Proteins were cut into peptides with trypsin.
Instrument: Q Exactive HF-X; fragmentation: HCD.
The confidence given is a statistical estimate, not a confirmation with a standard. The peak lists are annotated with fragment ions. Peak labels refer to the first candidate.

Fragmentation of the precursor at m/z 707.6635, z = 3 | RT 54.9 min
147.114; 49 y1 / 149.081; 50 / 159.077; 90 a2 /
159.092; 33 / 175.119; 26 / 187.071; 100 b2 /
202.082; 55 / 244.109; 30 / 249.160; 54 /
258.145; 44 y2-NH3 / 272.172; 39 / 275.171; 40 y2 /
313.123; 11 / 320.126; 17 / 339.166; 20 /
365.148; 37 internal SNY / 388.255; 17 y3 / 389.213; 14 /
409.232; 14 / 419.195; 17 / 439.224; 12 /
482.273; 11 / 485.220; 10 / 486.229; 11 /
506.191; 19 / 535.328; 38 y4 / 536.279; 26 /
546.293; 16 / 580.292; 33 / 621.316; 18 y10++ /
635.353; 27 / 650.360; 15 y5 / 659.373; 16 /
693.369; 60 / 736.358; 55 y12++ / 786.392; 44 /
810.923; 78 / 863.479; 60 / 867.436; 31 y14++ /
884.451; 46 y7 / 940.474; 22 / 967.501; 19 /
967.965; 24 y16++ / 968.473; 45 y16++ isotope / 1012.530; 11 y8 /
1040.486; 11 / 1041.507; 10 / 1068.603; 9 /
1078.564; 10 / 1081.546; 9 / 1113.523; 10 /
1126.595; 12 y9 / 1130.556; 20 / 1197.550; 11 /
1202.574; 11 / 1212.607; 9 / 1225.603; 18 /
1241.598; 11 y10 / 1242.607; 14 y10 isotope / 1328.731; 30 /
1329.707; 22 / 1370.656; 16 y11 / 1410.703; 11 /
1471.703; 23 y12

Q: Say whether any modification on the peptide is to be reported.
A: Modifications to report: none.

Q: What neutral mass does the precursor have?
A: Take the m/z, subtract 1.00728, multiply what remains by 3, and you get 2119.969 Da.

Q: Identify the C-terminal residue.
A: That is lysine (K).

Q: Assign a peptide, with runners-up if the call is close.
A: GESNYVTEDNKYADFLQK, probability 99%

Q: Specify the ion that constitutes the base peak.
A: That's b2 at m/z 187.071, in other words the first 2 residues (GE), charge 1+.